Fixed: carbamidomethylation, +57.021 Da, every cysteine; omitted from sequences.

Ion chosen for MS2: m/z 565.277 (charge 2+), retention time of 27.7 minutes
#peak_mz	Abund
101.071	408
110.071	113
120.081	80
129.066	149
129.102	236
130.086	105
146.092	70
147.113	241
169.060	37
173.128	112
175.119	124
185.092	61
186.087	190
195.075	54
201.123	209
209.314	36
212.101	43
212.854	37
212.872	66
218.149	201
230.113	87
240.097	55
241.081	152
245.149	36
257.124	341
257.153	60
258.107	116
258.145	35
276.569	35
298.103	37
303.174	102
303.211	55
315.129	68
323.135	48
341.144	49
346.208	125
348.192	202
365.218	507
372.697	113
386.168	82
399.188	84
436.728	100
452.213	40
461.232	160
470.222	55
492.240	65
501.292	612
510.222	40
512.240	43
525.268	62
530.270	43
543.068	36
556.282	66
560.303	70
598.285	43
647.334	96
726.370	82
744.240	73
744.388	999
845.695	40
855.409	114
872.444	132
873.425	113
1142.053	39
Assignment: AGQEPSVDAQK
P(correct): 0.99
Elemental formula: C46H76N14O19
Theoretical neutral mass: 1128.5411 Da
Intensity explained: 52%
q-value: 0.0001
Protein match: WD repeat- and FYVE domain-containing protein 4 (Wdfy4, E9Q2M9)
Measured neutral mass: 1128.539 Da
Stretches of unproven order: A1-G2, A9-Q10
What each peak is: 101.07 -> a2 | 129.07 -> b2 | 129.10 -> y1-H2O | 130.09 -> y1-NH3 | 147.11 -> y1 | 185.09 -> int(PS) | 186.09 -> int(GQ) | 230.11 -> int(QE-CO) | 240.10 -> b3-NH3 | 257.12 -> b3 | 258.11 -> int(QE) | 258.15 -> y2-NH3 | 315.13 -> int(GQE) | 346.21 -> y3 | 372.70 -> y7²⁺ | 386.17 -> b4 | 399.19 -> int(PSVD) | 461.23 -> y4 | 470.22 -> int(PSVDA) | 492.24 -> y9-H2O²⁺ | 560.30 -> y5 | 598.29 -> int(PSVDAQ) | 647.33 -> y6 | 726.37 -> y7-H2O | 744.39 -> y7 | 873.43 -> y8

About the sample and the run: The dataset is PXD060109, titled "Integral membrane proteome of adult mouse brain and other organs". The analysed material came from Mus musculus. Experimental condition: genotype: wild type; material: spleen; extract: integral membrane fraction (carbonate-extracted); time: adult. The peptides result from digestion with trypsin.